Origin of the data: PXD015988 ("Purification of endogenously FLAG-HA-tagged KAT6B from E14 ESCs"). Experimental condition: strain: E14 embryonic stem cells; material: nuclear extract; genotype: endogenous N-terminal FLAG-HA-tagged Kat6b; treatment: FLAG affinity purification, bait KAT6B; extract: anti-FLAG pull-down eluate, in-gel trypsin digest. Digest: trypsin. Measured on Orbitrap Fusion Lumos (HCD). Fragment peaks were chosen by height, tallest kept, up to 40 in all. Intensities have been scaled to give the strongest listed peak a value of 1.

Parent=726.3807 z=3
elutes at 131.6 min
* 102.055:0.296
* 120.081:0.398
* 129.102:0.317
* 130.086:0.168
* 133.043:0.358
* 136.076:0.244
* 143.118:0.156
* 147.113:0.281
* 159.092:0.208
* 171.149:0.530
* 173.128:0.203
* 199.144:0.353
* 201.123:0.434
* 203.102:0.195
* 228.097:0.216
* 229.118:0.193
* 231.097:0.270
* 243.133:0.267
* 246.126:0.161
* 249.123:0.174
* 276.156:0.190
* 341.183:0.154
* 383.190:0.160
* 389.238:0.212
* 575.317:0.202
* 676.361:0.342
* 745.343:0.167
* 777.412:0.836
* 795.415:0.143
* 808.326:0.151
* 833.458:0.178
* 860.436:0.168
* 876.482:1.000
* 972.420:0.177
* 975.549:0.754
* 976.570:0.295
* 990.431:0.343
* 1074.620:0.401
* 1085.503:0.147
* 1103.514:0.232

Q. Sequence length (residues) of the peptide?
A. A total of 21 residues.

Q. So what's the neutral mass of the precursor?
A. 2176.120 Da; that is (m/z − 1.00728) times 3.

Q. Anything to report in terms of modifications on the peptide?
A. Negative.

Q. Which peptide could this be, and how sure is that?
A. ASSLGSETAEGIVVVTTWIEK, 99%

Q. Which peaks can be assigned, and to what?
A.
876.482  y7
777.412  y6
975.549  y8
171.149  internal-VV-CO
201.123  internal-SL
1074.620  y9
199.144  internal-VV
990.431  b11
676.361  y5
129.102  y1-H2O
102.055  Imm-E
147.113  y1
231.097  internal-ET
243.133  internal-IE
1103.514  b12
228.097  b3-H2O
389.238  y3
159.092  Imm-W
173.128  internal-SL-CO
575.317  y4
203.102  internal-TT
276.156  y2
972.420  b11-H2O
130.086  y1-NH3
341.183  b4-H2O
1085.503  b12-H2O

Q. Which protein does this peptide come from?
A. RNA N(6)-adenosine-methyltransferase METTL16 (Mettl16, Q9CQG2), residues 328 to 348.